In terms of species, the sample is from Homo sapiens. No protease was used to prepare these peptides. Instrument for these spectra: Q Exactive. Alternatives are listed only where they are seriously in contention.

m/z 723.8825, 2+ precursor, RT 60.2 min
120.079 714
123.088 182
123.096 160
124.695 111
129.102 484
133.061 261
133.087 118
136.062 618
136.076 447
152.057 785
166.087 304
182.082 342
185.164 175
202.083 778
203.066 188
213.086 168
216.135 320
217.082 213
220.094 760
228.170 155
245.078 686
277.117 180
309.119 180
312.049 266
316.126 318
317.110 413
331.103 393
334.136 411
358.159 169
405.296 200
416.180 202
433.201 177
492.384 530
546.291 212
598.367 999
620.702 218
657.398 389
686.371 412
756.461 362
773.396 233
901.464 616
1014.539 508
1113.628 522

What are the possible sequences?
DEISKLSQLVNSN
ID confidence: 99%

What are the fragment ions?
202.083 y(2)-H2O, 220.094 y(2), 245.078 b(2), 901.464 b(8), 1113.628 b(10), 1014.539 b(9), 317.110 y(3)-NH3, 686.371 b(6), 334.136 y(3), 216.135 int SK, 316.126 y(3)-H2O, 133.061 y(1), 773.396 b(7), 217.082 a(2), 546.291 y(5), 416.180 y(4)-NH3, 203.066 y(2)-NH3, 433.201 y(4), 358.159 b(3)

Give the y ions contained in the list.
y1, y2, y3, y4 and y5.

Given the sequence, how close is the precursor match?
Calculated m/z: 723.8754; error: +9.8 ppm.